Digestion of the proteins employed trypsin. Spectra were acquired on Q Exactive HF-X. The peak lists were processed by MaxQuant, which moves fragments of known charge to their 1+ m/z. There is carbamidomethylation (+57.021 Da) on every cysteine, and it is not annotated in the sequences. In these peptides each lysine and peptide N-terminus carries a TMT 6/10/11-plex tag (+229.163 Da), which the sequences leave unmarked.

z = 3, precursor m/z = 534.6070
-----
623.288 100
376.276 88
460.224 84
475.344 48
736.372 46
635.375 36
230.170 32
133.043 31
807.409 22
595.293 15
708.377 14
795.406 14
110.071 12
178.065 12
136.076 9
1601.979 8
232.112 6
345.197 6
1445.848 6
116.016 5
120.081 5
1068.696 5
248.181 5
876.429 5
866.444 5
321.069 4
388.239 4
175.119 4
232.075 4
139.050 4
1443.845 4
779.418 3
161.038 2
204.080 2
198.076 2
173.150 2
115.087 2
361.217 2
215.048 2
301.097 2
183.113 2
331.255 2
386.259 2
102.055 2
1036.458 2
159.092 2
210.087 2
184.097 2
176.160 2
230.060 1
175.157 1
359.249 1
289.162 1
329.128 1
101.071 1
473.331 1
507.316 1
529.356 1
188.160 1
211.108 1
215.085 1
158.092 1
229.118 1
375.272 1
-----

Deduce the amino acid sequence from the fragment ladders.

The precursor has m/z 534.6070 and charge 3+, which gives a neutral mass of 1600.799 Da.

From the C-terminus, the y series, with water plus one proton (19.018) as its origin:
y1 376.276: +357.258 = K(+229.16)
y2 475.344: +99.068 = V
y3 635.375: +160.031 = C(+57.02)
y4 795.406: +160.031 = C(+57.02)
y5 866.444: +71.038 = A
Between the last y ion and the whole peptide (MH+): 735.36 = a gap that this step does not resolve

b series, read from the N-terminus, starting from a proton (1.007):
b1 345.197: +344.190 = D with the terminal +229.16
b2 460.224: +115.027 = D
b3 623.288: +163.064 = Y
b4 736.372: +113.084 = L/I
b5 807.409: +71.037 = A

The sequence assigned to this spectrum is DDYIACCVK, and its computed mass is 1600.799 Da. Caveat: nothing in these steps tells L from I.

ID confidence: 99%
Labelled peaks: {"376.276": "y1", "475.344": "y2", "635.375": "y3", "795.406": "y4", "866.444": "y5", "345.197": "b1", "460.224": "b2", "623.288": "b3", "736.372": "b4", "807.409": "b5", "359.249": "y1-NH3", "595.293": "a3", "708.377": "a4", "779.418": "a5", "204.080": "AC-CO internal", "232.075": "AC internal", "321.069": "CC internal", "133.043": "C(cam) immonium", "136.076": "Y immonium", "230.170": "intact tag"}